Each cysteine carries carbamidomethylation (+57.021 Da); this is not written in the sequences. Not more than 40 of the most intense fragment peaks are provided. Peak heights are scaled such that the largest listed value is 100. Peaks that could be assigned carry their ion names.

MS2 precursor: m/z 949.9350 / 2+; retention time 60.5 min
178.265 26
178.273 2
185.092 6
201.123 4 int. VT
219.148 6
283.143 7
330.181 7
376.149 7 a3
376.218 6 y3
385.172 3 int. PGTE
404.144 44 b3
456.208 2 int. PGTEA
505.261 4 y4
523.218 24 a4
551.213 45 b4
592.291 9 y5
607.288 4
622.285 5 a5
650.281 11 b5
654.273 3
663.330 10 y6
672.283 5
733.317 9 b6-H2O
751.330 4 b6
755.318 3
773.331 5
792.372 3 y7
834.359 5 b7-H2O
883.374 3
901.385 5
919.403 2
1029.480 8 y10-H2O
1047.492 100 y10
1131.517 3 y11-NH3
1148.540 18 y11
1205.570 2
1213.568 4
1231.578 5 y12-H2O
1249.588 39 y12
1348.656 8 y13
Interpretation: [Gln->pyro-Glu]-QEYFVTTPGTEASETQK
How sure: confident
Modified residues: cyclisation to pyroglutamate on the N-terminus; Elemental formula: C83H123N19O32; Precursor mass error: -1.4 ppm; Share of listed intensity explained: 81%; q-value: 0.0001; Protein match: Ankyrin 2 (ANK2, A0A2I3MZ30); Order taken from the database: Q1-Y3, P8-T10, T15-K17

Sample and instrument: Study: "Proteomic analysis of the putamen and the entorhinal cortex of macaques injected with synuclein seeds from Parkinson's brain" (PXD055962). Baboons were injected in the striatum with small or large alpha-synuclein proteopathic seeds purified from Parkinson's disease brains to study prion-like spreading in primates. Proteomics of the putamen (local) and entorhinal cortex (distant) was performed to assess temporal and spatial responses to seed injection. Recorded for this sample: organism: Papio (baboon). Digestion protease: trypsin. Instrument used: Orbitrap Fusion Lumos. Fragmentation used: HCD.